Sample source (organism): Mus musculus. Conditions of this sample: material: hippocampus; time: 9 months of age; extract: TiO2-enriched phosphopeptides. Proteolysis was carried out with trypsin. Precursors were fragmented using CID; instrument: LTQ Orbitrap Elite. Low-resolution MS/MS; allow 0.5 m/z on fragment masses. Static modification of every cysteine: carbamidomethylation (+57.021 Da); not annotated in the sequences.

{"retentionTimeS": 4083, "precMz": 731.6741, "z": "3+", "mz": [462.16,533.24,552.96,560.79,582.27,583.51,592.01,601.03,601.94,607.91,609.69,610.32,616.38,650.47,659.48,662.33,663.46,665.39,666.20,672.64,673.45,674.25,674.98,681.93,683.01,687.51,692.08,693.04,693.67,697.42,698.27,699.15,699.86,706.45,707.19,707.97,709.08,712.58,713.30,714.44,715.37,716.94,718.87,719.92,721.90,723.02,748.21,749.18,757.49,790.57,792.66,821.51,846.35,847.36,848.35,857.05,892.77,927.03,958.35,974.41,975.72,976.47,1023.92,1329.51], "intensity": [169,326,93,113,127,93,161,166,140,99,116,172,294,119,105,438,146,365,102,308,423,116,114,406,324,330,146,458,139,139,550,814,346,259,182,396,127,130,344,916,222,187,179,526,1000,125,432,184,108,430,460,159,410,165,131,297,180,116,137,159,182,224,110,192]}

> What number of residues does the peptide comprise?
19 amino acid residues.

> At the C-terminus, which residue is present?
K = lysine.

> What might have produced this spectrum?
ELS[Phospho]AERPLNEQIAEAEADK
Chance of being right: 99%
Next best: none close

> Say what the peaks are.
462.16 = y4; 533.24 = y5; 610.32 = b5 or b10 2+; 662.33 = y6; 663.46 = y6 iso1; 681.93 = b12-H3PO4 2+; 699.15 = parent-H3PO4 3+; 714.44 = y13 2+; 757.49 = b13-H2O 2+; 792.66 = y14 2+; 846.35 = y8; 847.36 = y8 iso1; 857.05 = y15 2+; 892.77 = y16 2+; 927.03 = y17-H3PO4 2+; 974.41 = y9; 976.47 = b8